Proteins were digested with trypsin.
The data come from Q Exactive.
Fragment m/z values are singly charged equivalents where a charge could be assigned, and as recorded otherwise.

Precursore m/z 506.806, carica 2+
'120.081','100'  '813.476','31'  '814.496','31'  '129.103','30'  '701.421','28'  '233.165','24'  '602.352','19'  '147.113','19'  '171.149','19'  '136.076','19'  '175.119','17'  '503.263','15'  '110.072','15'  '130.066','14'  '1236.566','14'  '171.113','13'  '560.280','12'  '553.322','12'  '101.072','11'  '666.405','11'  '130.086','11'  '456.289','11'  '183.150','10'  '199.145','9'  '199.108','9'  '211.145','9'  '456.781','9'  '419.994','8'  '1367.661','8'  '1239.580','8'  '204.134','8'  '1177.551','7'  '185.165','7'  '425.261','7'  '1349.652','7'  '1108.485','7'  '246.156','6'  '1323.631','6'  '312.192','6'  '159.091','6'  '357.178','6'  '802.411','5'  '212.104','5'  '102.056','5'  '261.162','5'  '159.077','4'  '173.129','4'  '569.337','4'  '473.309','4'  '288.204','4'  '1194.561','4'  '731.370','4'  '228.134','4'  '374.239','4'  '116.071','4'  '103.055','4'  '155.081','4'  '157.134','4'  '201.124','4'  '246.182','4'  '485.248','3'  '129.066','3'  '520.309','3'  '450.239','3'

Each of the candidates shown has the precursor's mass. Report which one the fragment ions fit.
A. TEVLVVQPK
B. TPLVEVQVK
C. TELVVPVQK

Answer: B (TPLVEVQVK). b and y ions that find a matching peak: 2 for A, 8 for B and 3 for C.

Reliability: 0.99
Identified fragments: immonium Q 101.072, immonium E 102.056, y1-H2O 129.103, y1-NH3 130.086, y1 147.113, a2 171.113, b2 199.108, y2 246.182, b3 312.192, internal-EVQ 357.178, y3 374.239, y4 473.309, y5 602.352, y6 701.421